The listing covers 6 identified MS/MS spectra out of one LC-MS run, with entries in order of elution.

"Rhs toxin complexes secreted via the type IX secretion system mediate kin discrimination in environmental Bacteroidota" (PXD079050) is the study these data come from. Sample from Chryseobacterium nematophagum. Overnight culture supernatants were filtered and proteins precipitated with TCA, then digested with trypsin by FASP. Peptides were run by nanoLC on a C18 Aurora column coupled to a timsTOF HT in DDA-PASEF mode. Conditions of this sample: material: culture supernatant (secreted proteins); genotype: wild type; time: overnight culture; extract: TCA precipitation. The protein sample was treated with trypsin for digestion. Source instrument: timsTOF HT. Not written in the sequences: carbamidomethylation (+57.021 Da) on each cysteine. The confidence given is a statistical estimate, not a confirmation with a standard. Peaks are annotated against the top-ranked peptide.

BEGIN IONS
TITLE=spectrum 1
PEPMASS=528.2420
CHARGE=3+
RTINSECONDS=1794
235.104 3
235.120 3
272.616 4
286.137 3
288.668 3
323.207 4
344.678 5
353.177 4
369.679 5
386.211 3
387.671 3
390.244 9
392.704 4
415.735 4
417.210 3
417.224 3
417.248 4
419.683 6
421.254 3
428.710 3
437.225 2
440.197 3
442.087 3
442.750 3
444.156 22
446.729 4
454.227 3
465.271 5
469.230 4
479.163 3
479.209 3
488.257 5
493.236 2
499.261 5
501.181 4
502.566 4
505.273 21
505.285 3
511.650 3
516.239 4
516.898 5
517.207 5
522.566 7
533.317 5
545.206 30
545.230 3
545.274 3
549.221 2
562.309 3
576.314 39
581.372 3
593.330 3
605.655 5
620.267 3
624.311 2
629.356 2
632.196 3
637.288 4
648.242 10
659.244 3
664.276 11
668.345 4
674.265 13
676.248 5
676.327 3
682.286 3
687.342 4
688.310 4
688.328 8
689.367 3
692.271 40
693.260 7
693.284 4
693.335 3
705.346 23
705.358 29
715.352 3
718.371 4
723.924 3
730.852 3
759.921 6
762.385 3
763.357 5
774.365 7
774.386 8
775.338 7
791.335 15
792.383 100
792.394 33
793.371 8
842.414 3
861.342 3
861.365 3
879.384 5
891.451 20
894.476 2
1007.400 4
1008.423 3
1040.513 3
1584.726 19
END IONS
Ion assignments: 390.244 = y3 +KSR, 505.273 = y4 +D, 576.314 = y5 +A, 693.260 = b6, 1007.400 = b9 +VSQ, 687.342 = y6-17, 774.365 = y7-17, 437.225 = y8-17^2, 861.342 = b8-18, 522.566 = prec-17^3
Top hit: [Gln->pyro-Glu]-QSMDTFVSQADKSR
Confidence: 85%
Could also be: none close
Mods: cyclisation to pyroglutamate on the N-terminus
Precursor mass error: -3.3 ppm

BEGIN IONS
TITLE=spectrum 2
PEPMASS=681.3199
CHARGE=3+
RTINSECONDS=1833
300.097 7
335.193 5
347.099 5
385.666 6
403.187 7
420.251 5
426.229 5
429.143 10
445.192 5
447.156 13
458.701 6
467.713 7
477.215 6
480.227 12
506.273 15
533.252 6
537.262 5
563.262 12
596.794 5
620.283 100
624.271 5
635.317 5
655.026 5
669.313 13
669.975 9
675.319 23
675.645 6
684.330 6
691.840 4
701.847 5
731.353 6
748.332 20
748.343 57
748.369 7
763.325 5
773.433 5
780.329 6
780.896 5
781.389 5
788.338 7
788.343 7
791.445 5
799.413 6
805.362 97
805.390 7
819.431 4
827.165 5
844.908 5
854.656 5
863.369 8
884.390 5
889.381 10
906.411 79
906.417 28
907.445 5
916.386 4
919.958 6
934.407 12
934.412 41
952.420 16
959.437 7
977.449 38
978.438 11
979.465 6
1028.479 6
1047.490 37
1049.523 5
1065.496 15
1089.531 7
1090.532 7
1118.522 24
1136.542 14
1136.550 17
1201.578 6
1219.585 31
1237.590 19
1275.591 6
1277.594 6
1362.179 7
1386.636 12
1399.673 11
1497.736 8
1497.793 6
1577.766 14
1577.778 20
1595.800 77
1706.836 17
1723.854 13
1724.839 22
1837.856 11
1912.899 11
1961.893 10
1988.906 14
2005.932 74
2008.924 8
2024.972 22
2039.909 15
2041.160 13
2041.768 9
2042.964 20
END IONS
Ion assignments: 563.262 = y4, 620.283 = y5 +G, 748.343 = y6 +Q, 805.362 = y7 +G, 403.187 = y7^2, 906.411 = y8 +T, 977.449 = y9 +A, 1090.532 = y10 +I, 1399.673 = y13 +HTA, 1595.800 = y15 +PV, 1724.839 = y16 +E, 1912.899 = y18 +GM, 447.156 = b4, 780.329 = b7 +PVH, 952.420 = b9 +TA, 1065.496 = b10 +I, 533.252 = b10^2, 1136.542 = b11 +A, 1237.590 = b12 +T, 934.412 = b18^2, 788.338 = y7-17, 889.381 = y8-17, 445.192 = y8-17^2, 959.437 = y9-18, 480.227 = y9-18^2, 537.262 = y10-17^2, 1577.778 = y15-18, 1706.836 = y16-18, 1837.856 = y17-18, 429.143 = b4-18, 863.369 = b8-18, 934.407 = b9-18, 467.713 = b9-18^2, 1047.490 = b10-18, 1118.522 = b11-18, 1219.585 = b12-18, 675.319 = prec-18^3, 675.645 = prec-17^3, 506.273 = internal-PVHTA
Top hit: EGMEPVHTAIATGQGCEVR
Confidence: 99%
Could also be: none close
Mods: only the fixed ones
Precursor mass error: +1.1 ppm

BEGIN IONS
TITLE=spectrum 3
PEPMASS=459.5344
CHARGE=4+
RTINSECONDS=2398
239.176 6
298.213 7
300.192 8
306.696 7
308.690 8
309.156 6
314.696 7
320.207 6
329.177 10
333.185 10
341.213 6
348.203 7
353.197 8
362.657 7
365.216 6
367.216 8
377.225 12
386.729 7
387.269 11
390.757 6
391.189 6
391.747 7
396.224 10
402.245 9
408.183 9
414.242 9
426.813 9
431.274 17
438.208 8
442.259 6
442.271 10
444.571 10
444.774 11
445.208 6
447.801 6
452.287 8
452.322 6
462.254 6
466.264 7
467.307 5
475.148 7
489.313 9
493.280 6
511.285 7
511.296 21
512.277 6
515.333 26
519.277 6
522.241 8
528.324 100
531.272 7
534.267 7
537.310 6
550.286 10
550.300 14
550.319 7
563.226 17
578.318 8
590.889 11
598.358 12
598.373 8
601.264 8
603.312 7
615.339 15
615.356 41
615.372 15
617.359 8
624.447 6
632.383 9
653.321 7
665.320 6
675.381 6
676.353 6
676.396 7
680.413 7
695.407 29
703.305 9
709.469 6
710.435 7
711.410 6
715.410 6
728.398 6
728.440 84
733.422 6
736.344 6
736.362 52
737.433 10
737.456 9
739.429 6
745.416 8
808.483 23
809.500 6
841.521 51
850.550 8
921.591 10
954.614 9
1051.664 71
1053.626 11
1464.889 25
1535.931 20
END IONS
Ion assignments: 431.274 = y3 +QKR, 528.324 = y4 +P, 615.356 = y5 +S, 728.440 = y6 +I, 841.521 = y7 +I, 954.614 = y8 +I, 1051.664 = y9 +P, 1464.889 = y13, 1535.931 = y14 +A, 300.192 = b3 +SVL, 414.242 = y3-17, 511.296 = y4-17, 710.435 = y6-18, 711.410 = y6-17, 452.322 = internal-LKPI
Top hit: SVLAGDLKPIIISPQKR
Confidence: 99%
Could also be: none close
Mods: none
Precursor mass error: +2.4 ppm

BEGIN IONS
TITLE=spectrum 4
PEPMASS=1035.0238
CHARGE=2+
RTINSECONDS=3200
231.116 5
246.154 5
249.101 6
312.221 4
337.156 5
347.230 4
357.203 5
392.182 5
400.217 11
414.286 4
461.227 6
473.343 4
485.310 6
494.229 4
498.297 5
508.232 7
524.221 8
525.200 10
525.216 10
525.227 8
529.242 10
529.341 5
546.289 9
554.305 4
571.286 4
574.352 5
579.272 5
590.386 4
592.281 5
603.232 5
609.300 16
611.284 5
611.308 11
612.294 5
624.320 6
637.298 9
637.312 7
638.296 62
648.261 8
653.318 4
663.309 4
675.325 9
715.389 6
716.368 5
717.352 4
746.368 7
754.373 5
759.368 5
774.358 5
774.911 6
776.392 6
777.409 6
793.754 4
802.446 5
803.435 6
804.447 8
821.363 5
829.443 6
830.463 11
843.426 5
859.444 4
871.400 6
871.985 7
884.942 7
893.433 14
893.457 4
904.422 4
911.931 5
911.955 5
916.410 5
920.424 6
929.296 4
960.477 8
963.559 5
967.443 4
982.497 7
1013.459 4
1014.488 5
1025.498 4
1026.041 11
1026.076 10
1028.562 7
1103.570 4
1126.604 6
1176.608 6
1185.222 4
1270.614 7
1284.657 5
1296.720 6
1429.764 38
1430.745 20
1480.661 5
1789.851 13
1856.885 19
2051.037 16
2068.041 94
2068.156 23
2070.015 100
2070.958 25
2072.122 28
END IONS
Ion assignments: 546.289 = y5, 675.325 = y6 +E, 746.368 = y7 +A, 893.433 = y8 +F, 1856.885 = y16, 1176.608 = b10, 400.217 = y4-17, 920.424 = y16-17^2
Top hit: VIVFNNNDFIFAEEQAAK
Confidence: 90%
Could also be: none close
Mods: none
Precursor mass error: +3.1 ppm

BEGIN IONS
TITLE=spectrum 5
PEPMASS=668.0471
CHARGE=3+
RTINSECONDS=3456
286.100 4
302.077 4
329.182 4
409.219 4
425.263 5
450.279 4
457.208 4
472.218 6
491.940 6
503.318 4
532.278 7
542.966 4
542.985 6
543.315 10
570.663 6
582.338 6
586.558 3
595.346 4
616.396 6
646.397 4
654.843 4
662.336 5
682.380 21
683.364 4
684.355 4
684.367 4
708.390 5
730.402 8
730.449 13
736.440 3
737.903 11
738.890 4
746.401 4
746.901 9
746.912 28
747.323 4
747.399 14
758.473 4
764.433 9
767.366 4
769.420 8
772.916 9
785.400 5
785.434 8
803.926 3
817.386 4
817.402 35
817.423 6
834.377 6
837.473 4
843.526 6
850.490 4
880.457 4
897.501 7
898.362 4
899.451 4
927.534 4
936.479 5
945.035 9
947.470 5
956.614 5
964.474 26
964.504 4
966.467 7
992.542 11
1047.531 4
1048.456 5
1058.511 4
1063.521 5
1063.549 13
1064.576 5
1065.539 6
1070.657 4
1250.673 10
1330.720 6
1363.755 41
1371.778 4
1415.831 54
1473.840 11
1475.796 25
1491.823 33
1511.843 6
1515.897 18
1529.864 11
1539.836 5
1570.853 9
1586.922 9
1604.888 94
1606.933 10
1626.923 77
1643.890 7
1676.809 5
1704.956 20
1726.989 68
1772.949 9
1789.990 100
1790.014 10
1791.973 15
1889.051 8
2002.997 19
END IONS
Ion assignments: 503.318 = y4, 616.396 = y5 +I, 730.449 = y6 +N, 843.526 = y7 +L, 956.614 = y8 +I, 1070.657 = y9 +N, 1415.831 = y12 +PFT, 1529.864 = y13 +N, 1626.923 = y14 +P, 1789.990 = y15 +Y, 1889.051 = y16 +V, 945.035 = y16^2, 684.367 = b6, 1511.843 = y13-18, 1772.949 = y15-17, 329.182 = internal-TNI, 472.218 = internal-YPNP
Top hit: LVYPNPFTNILNIKEVK
Confidence: 99%
Could also be: none close
Mods: none
Precursor mass error: -5.2 ppm
Probably mixed in: KAVNTSTDFVIQLDNAIKNSYVVK, charge 4, m/z 667.61; its peaks: 595.346 = y5, 817.402 = b8, 964.474 = b9, 1063.549 = b10, 1250.673 = y11, 1363.755 = y12, 1491.823 = y13

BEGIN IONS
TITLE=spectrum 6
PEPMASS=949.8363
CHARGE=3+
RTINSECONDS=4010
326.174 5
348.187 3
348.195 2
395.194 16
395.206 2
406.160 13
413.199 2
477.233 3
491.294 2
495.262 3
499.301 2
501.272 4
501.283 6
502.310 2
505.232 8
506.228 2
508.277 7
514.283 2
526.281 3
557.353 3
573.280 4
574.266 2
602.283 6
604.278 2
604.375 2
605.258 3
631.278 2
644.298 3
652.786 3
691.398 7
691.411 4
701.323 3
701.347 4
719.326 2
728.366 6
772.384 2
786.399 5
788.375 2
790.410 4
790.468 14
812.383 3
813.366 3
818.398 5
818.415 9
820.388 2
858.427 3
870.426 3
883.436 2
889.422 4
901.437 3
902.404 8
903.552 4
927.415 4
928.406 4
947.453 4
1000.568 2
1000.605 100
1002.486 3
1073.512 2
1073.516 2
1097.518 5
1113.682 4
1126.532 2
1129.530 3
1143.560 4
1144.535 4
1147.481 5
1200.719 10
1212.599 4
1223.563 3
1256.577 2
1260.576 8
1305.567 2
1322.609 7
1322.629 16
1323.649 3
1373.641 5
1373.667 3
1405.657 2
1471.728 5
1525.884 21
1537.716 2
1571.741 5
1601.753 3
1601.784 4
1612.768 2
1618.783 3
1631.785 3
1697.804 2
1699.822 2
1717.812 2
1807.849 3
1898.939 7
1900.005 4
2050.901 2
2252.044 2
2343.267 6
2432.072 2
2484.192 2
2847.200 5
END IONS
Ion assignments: 604.375 = y6, 691.398 = y7 +S, 790.468 = y8 +V, 903.552 = y9 +I, 1000.605 = y10 +P, 1113.682 = y11 +I, 557.353 = y11^2, 1200.719 = y12 +S, 1525.884 = y15 +PDI, 2343.267 = y23, 406.160 = b3 +FEE, 505.232 = b4 +V, 602.283 = b5 +P, 701.347 = b6 +V, 788.375 = b7 +S, 1223.563 = b11, 1322.629 = b12 +V, 1717.812 = b16-17, 477.233 = a4, 326.174 = internal-EVP
Top hit: FEEVPVSNYTGVPDISIPIVSLSSGLK
Confidence: 99%
Could also be: none close
Mods: none
Precursor mass error: -2.9 ppm
Probably mixed in: SLFFFASGINTTSYDAR, charge 2, m/z 948.96; its peaks: 348.195 = b3, 495.262 = b4, 927.415 = y8, 1097.518 = y10, 1373.667 = b13